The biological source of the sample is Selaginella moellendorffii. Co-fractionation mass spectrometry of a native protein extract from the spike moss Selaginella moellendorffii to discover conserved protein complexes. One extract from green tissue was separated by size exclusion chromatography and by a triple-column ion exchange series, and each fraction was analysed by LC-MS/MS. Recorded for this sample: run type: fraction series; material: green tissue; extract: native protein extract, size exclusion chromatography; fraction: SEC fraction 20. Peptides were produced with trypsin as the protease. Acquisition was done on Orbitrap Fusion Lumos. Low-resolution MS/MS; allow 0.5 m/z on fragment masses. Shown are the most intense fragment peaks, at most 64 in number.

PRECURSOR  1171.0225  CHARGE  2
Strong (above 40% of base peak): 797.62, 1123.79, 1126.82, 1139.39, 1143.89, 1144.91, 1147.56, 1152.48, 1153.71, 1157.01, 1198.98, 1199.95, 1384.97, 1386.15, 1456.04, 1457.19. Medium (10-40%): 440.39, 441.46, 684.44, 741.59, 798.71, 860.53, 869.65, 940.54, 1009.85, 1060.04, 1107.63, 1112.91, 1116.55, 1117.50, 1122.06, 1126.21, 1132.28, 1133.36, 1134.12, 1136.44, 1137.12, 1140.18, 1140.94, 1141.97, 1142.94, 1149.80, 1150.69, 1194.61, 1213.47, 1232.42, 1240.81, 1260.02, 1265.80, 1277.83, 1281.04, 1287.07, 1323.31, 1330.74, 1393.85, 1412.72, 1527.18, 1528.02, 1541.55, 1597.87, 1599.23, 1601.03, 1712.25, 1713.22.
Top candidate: EQNEENAAAGEGTQGNETAPAPR
Assignment confidence: good
Modified residues: none
Calculated monoisotopic mass: 2340.0214 Da
Precursor mass error: +3.9 ppm
Matched intensity: 34%
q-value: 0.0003
Protein: Agenet domain-containing protein (SELMODRAFT_415212, D8RVD7)
Residues: 838-860
Taxon: Selaginella moellendorffii
Observed mass: 2340.030 Da
Order not shown by the fragments: E1-E5, G10-E11, G12-N16, E17-A19, P20-R23
Matched peaks: 1456.04 -> y15; 1384.97 -> y14; 1457.19 -> y15 isotope; 1143.89 -> b11; 1386.15 -> y14 isotope; 797.62 -> b7-H2O; 1198.98 -> y12; 1199.95 -> y12 isotope; 440.39 -> y4; 1527.18 -> y16; 1528.02 -> y16 isotope; 869.65 -> b8-NH3; 741.59 -> y7; 1712.25 -> y18; 1597.87 -> y17; 1601.03 -> b16; 1713.22 -> y18 isotope